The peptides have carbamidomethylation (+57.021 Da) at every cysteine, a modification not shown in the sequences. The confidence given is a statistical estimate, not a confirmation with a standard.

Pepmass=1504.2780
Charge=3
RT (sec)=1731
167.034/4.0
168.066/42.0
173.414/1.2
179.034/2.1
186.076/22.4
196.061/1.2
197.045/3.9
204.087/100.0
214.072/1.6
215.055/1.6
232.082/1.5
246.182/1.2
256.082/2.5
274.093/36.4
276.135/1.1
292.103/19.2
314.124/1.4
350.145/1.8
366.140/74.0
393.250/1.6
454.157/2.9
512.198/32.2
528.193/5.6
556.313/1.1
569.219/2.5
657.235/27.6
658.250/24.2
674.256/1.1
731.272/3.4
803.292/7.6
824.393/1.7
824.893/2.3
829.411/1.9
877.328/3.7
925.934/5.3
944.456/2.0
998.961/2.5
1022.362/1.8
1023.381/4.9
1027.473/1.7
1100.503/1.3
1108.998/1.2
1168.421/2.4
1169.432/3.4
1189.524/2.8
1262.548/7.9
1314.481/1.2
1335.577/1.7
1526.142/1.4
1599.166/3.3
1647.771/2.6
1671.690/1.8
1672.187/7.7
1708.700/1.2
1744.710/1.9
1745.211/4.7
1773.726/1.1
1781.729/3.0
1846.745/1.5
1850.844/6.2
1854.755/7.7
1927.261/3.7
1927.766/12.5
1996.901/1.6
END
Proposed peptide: LAFQNMNGSEYFVK with an N-glycan of about 2862 Da, composition not settled, taking the precursor as the M+1 isotope peak
Certainty: good, 90%
Neutral mass: 4509.812 Da
Annotated peaks: 246.182: y2+ +VK, 393.250: y3+ +F, 556.313: y4+ +Y, 829.411: y7+ +GSE, 168.066: HexNAc-2H2O, 186.076: HexNAc-H2O, 204.087: HexNAc, 274.093: NeuAc-H2O, 292.103: NeuAc, 366.140: HexHexNAc, 512.198: HexHexNAcFuc, 528.193: Hex2HexNAc, 657.235: HexHexNAcNeuAc, 824.393: Y0++, 925.934: Y1++, 998.961: Y1+Fuc++, 1027.473: Y2++, 1100.503: Y2+Fuc++, 1189.524: Y4++, 1647.771: Y0+, 1850.844: Y1+, 1996.901: Y1+Fuc+, 276.135: internal FQ, 824.893: Y0++ 13C

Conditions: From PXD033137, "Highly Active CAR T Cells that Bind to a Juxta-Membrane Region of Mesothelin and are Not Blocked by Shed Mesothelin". Origin (species): Homo sapiens. Sample conditions: extract: anti-MSLN affinity-purified shed MSLN, trypsin digest; fraction: fraction 4. Protein cleavage by trypsin. The spectra were recorded on Orbitrap Fusion.